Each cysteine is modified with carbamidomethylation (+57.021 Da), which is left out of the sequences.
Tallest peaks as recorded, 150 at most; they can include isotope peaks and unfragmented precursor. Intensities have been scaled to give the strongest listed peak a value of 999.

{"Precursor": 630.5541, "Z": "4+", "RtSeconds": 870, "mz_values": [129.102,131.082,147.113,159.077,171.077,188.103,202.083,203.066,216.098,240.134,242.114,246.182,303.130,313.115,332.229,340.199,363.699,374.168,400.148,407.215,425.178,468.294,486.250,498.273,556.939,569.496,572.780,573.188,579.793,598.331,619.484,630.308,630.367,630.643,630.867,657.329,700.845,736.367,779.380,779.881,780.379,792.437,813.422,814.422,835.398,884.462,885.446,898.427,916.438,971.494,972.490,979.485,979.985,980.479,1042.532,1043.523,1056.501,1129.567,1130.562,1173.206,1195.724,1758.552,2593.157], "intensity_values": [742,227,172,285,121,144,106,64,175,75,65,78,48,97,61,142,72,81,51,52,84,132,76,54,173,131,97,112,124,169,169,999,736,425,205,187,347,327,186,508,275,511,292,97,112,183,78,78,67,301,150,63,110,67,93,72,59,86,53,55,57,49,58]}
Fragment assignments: y1-H2O 129.10, a2 131.08, y1 147.11, b2 159.08, y2 246.18, int SNT 303.13, y6(2+) 363.70, b4 374.17, y7(2+) 407.22, y9(2+) 486.25, y5 598.33, y7 813.42, y7 iso1 814.42, y8 884.46, y9 971.49, y9 iso1 972.49, y19(2+) 979.49, y19(2+) iso1 979.99, y19(2+) iso2 980.48, y10 1042.53, y11 1129.57, y11 iso1 1130.56
Candidates:
1) ASNTSTPTKGNTETSASASQTNHVK - 0.99
Modifications: none; Explained intensity: 32%; Bond coverage: 12 of 24; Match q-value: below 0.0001; Source protein: Cyclin-dependent kinase 13 (CDK13, Q14004); Protein positions: 489-513; Protein's organism: Homo sapiens; Measured neutral mass: 2518.187 Da; Residues the ladder does not order: A1-S2, N3-T4, S5-T6, P7-T14, T21-H23

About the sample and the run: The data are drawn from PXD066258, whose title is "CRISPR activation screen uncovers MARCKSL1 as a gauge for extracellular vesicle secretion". The sample was taken from Homo sapiens. Digested with trypsin. Fragmentation by HCD.